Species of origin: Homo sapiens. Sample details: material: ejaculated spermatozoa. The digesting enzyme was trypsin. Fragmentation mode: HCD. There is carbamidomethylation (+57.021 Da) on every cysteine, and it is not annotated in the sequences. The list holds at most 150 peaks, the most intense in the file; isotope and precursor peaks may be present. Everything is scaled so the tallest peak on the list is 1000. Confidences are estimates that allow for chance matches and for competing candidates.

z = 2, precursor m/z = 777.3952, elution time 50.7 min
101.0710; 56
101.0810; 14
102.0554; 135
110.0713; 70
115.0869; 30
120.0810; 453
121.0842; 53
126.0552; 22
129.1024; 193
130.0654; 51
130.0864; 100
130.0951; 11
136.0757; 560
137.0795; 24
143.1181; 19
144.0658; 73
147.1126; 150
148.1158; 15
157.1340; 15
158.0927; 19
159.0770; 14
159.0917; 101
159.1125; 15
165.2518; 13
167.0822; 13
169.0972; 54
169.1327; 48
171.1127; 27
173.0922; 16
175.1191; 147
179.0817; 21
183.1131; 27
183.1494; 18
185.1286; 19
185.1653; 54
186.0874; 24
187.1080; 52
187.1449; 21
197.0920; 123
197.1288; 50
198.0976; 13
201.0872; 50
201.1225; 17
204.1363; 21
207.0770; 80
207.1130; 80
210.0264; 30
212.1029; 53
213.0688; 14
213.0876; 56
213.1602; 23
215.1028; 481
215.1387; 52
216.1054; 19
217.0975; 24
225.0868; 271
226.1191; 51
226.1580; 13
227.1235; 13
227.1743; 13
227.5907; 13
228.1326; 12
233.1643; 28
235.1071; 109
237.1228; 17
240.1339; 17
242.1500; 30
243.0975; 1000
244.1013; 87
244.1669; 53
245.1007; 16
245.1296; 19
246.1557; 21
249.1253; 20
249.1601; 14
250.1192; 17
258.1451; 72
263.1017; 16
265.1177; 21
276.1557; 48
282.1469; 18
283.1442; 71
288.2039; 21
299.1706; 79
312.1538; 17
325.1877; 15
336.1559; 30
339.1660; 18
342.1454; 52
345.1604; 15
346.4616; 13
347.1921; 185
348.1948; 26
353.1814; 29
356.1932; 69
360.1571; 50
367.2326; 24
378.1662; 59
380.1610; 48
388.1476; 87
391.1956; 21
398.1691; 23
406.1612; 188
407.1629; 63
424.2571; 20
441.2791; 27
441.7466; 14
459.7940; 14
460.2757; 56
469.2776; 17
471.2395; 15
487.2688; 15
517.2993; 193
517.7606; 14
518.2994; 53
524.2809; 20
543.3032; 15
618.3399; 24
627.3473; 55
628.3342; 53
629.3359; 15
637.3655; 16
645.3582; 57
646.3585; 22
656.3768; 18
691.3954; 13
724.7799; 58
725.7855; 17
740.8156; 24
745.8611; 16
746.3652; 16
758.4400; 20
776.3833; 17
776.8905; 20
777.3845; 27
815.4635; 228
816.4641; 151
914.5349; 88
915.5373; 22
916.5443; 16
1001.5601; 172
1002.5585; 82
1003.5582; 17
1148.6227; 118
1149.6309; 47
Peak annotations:
Q immonium 101.0710
E immonium 102.0554
F immonium 120.0810
F immonium M+1 121.0842
y1-18 129.1024
y1-17 130.0864
Y immonium 136.0757
Y immonium M+1 137.0795
int. GL-28 143.1181
a1 144.0658
y1 147.1126
y1 M+1 148.1158
int. IA-28 157.1340
int. QG-28 158.0927
int. SV-28 159.1125
int. SV-18 169.0972
int. GL 171.1127
int. AE-28 173.0922
int. IA 185.1286
int. QG 186.0874
int. SV 187.1080
int. AE 201.0872
int. AY-28 207.1130
a2 215.1028
a2 M+1 216.1054
b2-18 225.0868
int. AY 235.1071
int. LQ 242.1500
b2 243.0975
b2 M+1 244.1013
y2-18 258.1451
y2 276.1557
int. GLQ 299.1706
y3 347.1921
y3 M+1 348.1948
int. GLQG 356.1932
a3 378.1662
int. YFS-18 380.1610
b3-18 388.1476
int. FSVG 391.1956
int. YFS 398.1691
b3 406.1612
b3 M+1 407.1629
y4 460.2757
y5 517.2993
y5 M+1 518.2994
y6-18 627.3473
y6-17 628.3342
y6-17 M+1 629.3359
y6 645.3582
y6 M+1 646.3585
y7 758.4400
y8 815.4635
y8 M+1 816.4641
y9 914.5349
y9 M+1 915.5373
y9 M+2 916.5443
y10 1001.5601
y10 M+1 1002.5585
y10 M+2 1003.5582
y11 1148.6227
y11 M+1 1149.6309
Best candidate: (ac)-EAYFSVGLQGIAEK
Confidence: 99%
Explained intensity: 73% | Backbone bonds with an ion: 12 of 13 | Protein match: Presequence protease, mitochondrial (PITRM1, Q5JRX3) | Position in protein: 386-399 | Measured neutral mass: 1552.776 Da | Order taken from the database: E1-A2